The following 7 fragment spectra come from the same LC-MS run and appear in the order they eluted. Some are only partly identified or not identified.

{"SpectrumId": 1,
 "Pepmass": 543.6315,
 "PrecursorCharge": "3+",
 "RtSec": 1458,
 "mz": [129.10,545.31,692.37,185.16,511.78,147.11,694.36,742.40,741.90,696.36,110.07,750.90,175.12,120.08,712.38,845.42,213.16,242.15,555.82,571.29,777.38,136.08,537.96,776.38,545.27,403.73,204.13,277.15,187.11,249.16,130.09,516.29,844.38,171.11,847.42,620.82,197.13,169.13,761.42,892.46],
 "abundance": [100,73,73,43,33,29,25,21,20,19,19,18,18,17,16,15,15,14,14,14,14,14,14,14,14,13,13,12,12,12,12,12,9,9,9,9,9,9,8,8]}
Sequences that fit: {"KLFVNHIKDAEEGK via the M+1 peak": "low", "KLFVN(+0.98)HIKDAEEGK": "very low"}
A deamidated peptide is hard to tell from a heavier isotope of the unmodified one.
Explained peaks for the first candidate:
m/z 110.07: Imm-H
m/z 120.08: Imm-F
m/z 129.10: y(1)-H2O
m/z 130.09: y(1)-NH3
m/z 147.11: y(1)
m/z 187.11: y(2)-NH3
m/z 204.13: y(2)
m/z 776.38: y(7)
m/z 777.38: y(7) isotope

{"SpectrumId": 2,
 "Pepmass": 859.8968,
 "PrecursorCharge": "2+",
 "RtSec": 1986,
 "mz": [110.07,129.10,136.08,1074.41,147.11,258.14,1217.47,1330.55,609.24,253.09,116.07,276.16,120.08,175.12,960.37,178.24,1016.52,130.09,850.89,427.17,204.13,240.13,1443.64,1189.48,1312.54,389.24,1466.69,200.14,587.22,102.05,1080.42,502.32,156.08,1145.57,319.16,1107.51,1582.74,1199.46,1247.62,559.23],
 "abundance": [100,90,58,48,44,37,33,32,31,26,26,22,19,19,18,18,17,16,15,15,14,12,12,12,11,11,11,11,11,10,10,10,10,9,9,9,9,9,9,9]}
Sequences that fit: {"DGYNHFYLFN(+0.98)KDGK": "very low", "DGYNHFYLFNKDGK via the M+1 peak": "very low", "DGYN(+0.98)HFYLFNKDGK": "very low"}
A deamidated peptide is hard to tell from a heavier isotope of the unmodified one.
Explained peaks for the first candidate:
m/z 110.07: Imm-H
m/z 120.08: Imm-F
m/z 129.10: y(1)-H2O
m/z 130.09: y(1)-NH3
m/z 136.08: Imm-Y
m/z 147.11: y(1)
m/z 204.13: y(2)
m/z 319.16: y(3)
m/z 559.23: a(5)
m/z 587.22: b(5)
m/z 850.89: precursor-H2O++

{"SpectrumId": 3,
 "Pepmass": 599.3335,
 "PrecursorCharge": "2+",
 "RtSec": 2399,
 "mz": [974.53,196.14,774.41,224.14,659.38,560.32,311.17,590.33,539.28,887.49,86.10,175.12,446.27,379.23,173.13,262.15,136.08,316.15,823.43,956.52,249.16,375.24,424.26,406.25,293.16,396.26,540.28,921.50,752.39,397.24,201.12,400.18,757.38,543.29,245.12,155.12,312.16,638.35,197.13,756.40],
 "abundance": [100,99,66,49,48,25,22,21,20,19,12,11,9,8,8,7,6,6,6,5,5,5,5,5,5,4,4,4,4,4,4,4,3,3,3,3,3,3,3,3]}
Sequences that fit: no reliable match

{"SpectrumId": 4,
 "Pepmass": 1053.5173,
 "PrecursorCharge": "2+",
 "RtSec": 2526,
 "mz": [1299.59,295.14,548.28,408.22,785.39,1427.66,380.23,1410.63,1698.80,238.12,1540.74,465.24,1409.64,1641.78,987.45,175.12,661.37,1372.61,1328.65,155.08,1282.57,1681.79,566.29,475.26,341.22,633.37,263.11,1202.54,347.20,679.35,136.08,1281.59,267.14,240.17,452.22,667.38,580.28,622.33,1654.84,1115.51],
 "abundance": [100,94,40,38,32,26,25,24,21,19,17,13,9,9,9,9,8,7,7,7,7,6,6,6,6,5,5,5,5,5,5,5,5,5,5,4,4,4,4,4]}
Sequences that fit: {"(+26.02)-GGPGLGTIQPSQSDYFQATR": "high"}
PTMs: an acetaldehyde adduct on the N-terminus
Order not shown by the fragments: G1-P3, S13-D14, A18-T19
Explained peaks:
m/z 136.08: Imm-Y
m/z 155.08: int GP
m/z 175.12: y(1)
m/z 238.12: b(3)
m/z 267.14: a(4)
m/z 295.14: b(4)
m/z 347.20: y(3)
m/z 380.23: a(5)
m/z 408.22: b(5)
m/z 465.24: b(6)
m/z 475.26: y(4)
m/z 548.28: b(7)-H2O
m/z 566.29: b(7)
m/z 622.33: y(5)
m/z 661.37: b(8)-H2O
m/z 785.39: y(6)
m/z 987.45: y(8)
m/z 1115.51: y(9)
m/z 1202.54: y(10)
m/z 1281.59: y(11)-H2O
m/z 1282.57: y(11)-NH3
m/z 1299.59: y(11)
m/z 1409.64: y(12)-H2O
m/z 1410.63: y(12)-NH3
m/z 1427.66: y(12)
m/z 1540.74: y(13)
m/z 1641.78: y(14)
m/z 1681.79: y(15)-NH3
m/z 1698.80: y(15)

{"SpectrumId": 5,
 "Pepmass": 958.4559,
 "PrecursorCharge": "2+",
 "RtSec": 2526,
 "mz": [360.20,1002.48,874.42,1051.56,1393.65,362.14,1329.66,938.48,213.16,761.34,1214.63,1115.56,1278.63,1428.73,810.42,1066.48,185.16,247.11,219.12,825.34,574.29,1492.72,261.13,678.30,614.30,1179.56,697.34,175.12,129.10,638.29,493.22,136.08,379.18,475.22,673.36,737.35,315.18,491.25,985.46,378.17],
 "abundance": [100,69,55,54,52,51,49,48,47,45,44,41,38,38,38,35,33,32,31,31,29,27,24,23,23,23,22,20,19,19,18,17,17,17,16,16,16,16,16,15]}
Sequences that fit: {"VLM(+15.99)VDYLQLM(+31.99)NANGMR": "very low", "VLM(+15.99)VDYLQLMNANGM(+31.99)R": "very low"}
The site of the modification is ambiguous.
Explained peaks for the first candidate:
m/z 136.08: Imm-Y
m/z 175.12: y(1)
m/z 185.16: a(2)
m/z 213.16: b(2)
m/z 360.20: b(3)
m/z 362.14: int M(+15.99)VD
m/z 378.17: int VDY
m/z 475.22: int LM(+15.99)VD
m/z 491.25: int VDYL
m/z 574.29: b(5)
m/z 673.36: b(6)-CH4SO
m/z 737.35: b(6)
m/z 825.34: y(7)
m/z 1066.48: y(9)
m/z 1179.56: y(10)

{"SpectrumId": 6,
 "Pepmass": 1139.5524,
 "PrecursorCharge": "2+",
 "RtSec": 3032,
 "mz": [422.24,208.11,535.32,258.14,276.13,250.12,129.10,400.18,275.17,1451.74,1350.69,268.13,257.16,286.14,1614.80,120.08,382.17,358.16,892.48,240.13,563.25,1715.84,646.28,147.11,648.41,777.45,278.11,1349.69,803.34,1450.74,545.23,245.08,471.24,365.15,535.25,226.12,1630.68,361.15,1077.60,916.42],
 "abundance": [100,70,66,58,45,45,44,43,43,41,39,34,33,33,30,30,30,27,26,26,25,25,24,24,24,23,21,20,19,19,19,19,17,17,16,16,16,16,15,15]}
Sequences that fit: not identified

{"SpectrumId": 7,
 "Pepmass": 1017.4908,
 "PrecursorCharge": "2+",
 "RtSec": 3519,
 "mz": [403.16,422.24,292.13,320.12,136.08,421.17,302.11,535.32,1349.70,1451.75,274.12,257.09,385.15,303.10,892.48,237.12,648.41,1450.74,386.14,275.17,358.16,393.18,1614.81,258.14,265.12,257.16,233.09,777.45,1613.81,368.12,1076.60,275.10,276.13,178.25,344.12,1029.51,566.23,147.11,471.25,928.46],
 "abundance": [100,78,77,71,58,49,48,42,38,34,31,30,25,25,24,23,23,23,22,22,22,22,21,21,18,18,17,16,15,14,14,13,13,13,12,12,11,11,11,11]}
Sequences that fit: {"(+42.01)-NYTYTGTDAIDEIIFQK": "low", "(+42.01)-NYTYTGTDAIDEILFQK": "low"}
I/L variants: identical fragment masses.
Explained peaks for the first candidate:
m/z 136.08: Imm-Y
m/z 147.11: y(1)
m/z 237.12: int YT-CO
m/z 257.16: y(2)-H2O
m/z 258.14: y(2)-NH3
m/z 265.12: int YT
m/z 275.17: y(2)
m/z 276.13: int FQ
m/z 292.13: a(2)
m/z 302.11: b(2)-H2O
m/z 303.10: b(2)-NH3
m/z 320.12: b(2)
m/z 358.16: int IDE
m/z 393.18: a(3)
m/z 403.16: b(3)-H2O
m/z 421.17: b(3)
m/z 422.24: y(3)
m/z 471.25: int IDEI
m/z 535.32: y(4)
m/z 566.23: b(4)-H2O
m/z 648.41: y(5)
m/z 777.45: y(6)
m/z 892.48: y(7)
m/z 1076.60: y(9)
m/z 1349.70: y(12)
m/z 1450.74: y(13)
m/z 1451.75: y(13) isotope
m/z 1613.81: y(14)
m/z 1614.81: y(14) isotope

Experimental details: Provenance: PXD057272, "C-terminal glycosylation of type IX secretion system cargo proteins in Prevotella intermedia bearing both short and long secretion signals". In terms of species, the sample is from Prevotella intermedia ATCC 25611 = DSM 20706. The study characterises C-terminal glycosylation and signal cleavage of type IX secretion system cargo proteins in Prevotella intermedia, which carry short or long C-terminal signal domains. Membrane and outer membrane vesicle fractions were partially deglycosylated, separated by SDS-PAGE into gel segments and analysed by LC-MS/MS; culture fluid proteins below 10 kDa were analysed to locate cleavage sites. The protein sample was treated with trypsin for digestion. Instrument = Orbitrap Fusion Lumos.